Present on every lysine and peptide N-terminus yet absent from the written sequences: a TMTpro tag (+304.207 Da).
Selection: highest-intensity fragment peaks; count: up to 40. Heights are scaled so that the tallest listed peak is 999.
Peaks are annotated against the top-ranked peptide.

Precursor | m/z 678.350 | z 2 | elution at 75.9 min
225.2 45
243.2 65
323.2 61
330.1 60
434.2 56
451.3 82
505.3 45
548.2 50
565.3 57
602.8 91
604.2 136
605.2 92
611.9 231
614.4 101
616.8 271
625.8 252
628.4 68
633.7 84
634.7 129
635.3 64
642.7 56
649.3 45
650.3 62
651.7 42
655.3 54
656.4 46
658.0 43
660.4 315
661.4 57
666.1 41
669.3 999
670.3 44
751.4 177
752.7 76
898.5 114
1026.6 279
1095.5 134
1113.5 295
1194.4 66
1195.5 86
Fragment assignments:
243.2	y2 +HS
330.1	y3 +S
605.2	y5 +FQ
434.2	b1 +E
505.3	b2 +A
604.2	b3 +V
751.4	b4 +F
898.5	b5 +F
1026.6	b6 +Q
1113.5	b7 +S
625.8	b8++ +H
225.2	y2-H2O
1095.5	b7-H2O
669.3	precursor-H2O++
Suggested sequence: EAVFFQSHS [near certain, 99%]
Modifications: only the fixed ones
Elemental formula: C56[13C]7H91N13[15N]2O18
Explained intensity: 54%
Bonds covered: 8 of 8
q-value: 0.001
From protein: DNA-directed RNA polymerase II subunit RPB9 (Polr2i, P60898)
Organism: Mus musculus

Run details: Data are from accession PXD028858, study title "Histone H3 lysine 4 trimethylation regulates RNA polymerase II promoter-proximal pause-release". The material is from Mus musculus. Sample conditions: strain: E14 embryonic stem cells, DPY30-mAID; material: cells; extract: immunoprecipitate; mixed conditions: vehicle (DMSO) 0 h and auxin 8 h; anti-RNA polymerase II and IgG control pull-downs. The sample was digested using trypsin. Run on Orbitrap Fusion Lumos, fragmented with CID. Fragment masses are of low resolution, good to about 0.5 m/z.